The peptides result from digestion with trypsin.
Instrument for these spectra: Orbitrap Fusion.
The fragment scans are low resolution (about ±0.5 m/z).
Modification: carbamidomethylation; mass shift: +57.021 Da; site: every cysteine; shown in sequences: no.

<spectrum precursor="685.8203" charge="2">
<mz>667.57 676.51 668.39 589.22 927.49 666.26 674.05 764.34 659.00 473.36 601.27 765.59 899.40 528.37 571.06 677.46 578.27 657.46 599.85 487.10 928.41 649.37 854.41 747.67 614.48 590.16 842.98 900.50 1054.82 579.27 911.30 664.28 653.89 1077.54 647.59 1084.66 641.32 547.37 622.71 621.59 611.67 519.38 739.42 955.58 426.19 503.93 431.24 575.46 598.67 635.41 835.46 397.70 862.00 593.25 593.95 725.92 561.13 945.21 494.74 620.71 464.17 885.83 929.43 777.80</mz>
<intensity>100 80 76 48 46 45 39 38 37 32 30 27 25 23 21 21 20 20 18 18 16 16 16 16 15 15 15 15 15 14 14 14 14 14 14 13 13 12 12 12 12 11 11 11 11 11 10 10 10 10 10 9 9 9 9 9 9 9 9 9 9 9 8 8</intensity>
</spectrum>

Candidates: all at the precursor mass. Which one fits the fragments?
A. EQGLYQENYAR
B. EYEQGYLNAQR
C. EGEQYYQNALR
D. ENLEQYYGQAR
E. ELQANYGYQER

C, EGEQYYQNALR. The b and y ion matches total 2 for A, 3 for B, 8 for C, 6 for D and 2 for E.

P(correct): 0.99
Assigned peaks: [(426.19, "b4-H2O"), (473.36, "y4"), (528.37, "y8^2"), (589.22, "b5-H2O"), (601.27, "y5"), (676.51, "precursor-H2O^2"), (764.34, "y6"), (927.49, "y7"), (928.41, "y7 13C")]